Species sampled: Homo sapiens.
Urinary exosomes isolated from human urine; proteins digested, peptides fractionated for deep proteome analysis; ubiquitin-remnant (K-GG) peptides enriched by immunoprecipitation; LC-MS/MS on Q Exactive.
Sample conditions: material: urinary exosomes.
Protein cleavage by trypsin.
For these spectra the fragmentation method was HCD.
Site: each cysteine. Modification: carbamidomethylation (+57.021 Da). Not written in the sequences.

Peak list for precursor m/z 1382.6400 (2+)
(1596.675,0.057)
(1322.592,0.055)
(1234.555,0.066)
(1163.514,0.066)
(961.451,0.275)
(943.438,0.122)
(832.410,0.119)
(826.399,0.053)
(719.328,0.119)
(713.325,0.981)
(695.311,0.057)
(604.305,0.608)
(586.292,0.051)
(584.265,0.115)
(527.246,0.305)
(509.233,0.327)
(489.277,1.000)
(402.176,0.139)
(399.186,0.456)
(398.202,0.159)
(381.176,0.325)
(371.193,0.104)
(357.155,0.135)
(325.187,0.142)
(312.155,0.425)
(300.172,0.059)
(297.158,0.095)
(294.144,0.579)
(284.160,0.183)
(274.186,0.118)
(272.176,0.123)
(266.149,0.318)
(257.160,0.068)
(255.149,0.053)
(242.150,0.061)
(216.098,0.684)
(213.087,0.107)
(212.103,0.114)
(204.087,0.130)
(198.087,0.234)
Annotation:
274.19 y2
489.28 y4
604.31 y5
719.33 y6
832.41 y7
961.45 y8
1163.51 y10
1234.56 y11
1596.68 y15
213.09 b2
312.16 b3
399.19 b4
527.25 b5
713.33 b6
826.40 b7
257.16 y2-NH3
586.29 y5-H2O
943.44 y8-H2O
294.14 b3-H2O
381.18 b4-H2O
509.23 b5-H2O
695.31 b6-H2O
284.16 a3
371.19 a4
198.09 SQ-H2O internal
216.10 SQ internal
242.15 LQ internal
272.18 WL-CO internal
300.17 WL internal
402.18 SQW internal
Peptide: [-17.0265]-QTVSQWLQTLSGMSASDELDDSQVR, almost certain
Formula: C115H182N32O45S
Matched intensity: 86%